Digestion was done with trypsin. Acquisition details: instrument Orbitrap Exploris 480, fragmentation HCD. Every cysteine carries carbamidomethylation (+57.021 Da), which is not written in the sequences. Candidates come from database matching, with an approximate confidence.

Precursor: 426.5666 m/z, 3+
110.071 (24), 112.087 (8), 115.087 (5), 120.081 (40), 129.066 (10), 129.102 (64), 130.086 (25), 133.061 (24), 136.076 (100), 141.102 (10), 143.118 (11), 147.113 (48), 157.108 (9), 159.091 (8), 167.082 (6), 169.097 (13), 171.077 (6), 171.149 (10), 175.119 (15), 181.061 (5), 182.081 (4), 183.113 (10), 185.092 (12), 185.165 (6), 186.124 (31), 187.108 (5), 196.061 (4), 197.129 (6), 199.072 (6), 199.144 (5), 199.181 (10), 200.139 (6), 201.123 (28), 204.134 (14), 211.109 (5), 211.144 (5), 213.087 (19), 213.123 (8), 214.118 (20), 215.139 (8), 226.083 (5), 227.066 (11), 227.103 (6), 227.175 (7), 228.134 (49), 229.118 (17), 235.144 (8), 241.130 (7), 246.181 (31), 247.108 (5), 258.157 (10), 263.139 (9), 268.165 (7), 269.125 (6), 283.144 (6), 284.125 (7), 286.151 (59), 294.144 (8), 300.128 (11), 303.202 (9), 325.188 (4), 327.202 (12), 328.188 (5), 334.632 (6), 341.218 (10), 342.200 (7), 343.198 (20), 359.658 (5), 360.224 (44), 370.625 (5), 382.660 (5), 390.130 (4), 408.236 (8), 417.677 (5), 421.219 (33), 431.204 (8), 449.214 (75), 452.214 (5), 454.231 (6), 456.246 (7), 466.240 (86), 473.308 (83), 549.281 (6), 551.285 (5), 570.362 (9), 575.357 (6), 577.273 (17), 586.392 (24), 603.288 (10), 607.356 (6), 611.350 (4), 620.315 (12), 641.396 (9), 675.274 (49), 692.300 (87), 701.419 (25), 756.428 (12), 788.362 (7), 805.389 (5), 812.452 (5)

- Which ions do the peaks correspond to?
  y1 at 147.113 | y2 at 246.181 | y3 at 360.224 | y4 at 473.308 | y5 at 586.392 | y6 at 701.419 | b2 at 286.151 | b3 at 449.214 | b4 at 577.273 | b5 at 692.300 | b6 at 805.389 | y1-H2O at 129.102 | y1-NH3 at 130.086 | y3-NH3 at 343.198 | y7-NH3 at 812.452 | b2-NH3 at 269.125 | b3-H2O at 431.204 | b5-NH3 at 675.274 | b6-NH3 at 788.362 | a2 at 258.157 | a3 at 421.219 | a4 at 549.281 | int. NV-CO at 186.124 | int. LL-CO at 199.181 | int. LN-CO at 200.139 | int. DL-CO at 201.123 | int. NV at 214.118 | int. LL at 227.175 | int. LN at 228.134 | int. DL at 229.118 | int. LNV at 327.202 | int. LLN at 341.218 | int. DLL at 342.200 | int. DLLN at 456.246 | R-NH3 immonium at 112.087 | Y immonium at 136.076

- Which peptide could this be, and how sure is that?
  REYQDLLNVK 99%

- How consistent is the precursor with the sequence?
  Since the calculated m/z is 426.5665, the error works out to +0.3 ppm.

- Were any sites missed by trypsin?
  Cleavage did not occur after R1; the total is 1.

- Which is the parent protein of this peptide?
  Alpha-internexin (INA, Q08DH7), residues 377 to 386; the same sequence is also encoded elsewhere (other genes: 4).

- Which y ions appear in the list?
  y1, y2, y3, y4, y5 and y6.